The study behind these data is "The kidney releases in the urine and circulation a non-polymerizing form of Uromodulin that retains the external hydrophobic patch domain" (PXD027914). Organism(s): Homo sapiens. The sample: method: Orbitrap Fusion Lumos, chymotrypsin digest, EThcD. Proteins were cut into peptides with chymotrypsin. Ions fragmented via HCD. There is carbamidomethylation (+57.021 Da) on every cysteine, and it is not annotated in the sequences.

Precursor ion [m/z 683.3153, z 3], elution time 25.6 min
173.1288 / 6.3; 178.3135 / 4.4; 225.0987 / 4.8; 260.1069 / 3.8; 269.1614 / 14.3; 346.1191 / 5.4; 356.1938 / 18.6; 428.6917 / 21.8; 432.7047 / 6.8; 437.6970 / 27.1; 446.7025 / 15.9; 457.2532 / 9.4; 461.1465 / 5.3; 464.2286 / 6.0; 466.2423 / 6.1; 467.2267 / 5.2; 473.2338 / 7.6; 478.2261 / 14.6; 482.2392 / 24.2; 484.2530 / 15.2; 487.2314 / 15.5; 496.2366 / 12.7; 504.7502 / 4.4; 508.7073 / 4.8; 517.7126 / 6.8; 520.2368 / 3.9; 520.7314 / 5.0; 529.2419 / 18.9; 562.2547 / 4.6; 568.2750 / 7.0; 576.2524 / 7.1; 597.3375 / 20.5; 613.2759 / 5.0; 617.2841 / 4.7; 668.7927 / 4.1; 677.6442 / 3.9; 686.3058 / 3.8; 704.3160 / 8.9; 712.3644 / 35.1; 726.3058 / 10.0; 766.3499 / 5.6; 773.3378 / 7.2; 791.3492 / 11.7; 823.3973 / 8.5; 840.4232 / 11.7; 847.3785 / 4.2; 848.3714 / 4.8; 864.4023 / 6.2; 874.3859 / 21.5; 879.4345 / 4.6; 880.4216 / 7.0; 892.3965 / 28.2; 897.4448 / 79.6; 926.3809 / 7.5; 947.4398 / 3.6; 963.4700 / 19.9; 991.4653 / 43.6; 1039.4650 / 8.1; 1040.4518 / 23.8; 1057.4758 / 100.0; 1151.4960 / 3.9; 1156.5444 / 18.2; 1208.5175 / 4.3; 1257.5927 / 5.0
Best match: RKGN[Deamidated]CSSTVCGQDLQSHL
Reliability: tentative
Precursor neutral mass: 2046.924 Da
What each peak is:
269.1614 → y2
356.1938 → y3
484.2530 → y4
597.3375 → y5
712.3644 → y6
840.4232 → y7
897.4448 → y8
1057.4758 → y9
529.2419 → y9 2+
1156.5444 → y10
1257.5927 → y11
457.2532 → b4
617.2841 → b5
704.3160 → b6
791.3492 → b7
892.3965 → b8
446.7025 → b8 2+
991.4653 → b9
496.2366 → b9 2+
1151.4960 → b10
576.2524 → b10 2+
1208.5175 → b11
668.7927 → b12 2+
726.3058 → b13 2+
466.2423 → y4-H2O
467.2267 → y4-NH3
823.3973 → y7-NH3
879.4345 → y8-H2O
880.4216 → y8-NH3
1039.4650 → y9-H2O
1040.4518 → y9-NH3
520.2368 → y9-H2O 2+
520.7314 → y9-NH3 2+
686.3058 → b6-H2O
773.3378 → b7-H2O
874.3859 → b8-H2O
437.6970 → b8-H2O 2+
487.2314 → b9-H2O 2+
864.4023 → a8
963.4700 → a9
677.6442 → prec-NH3 3+
225.0987 → internal SH
260.1069 → internal VC
346.1191 → internal CGQ
461.1465 → internal CGQD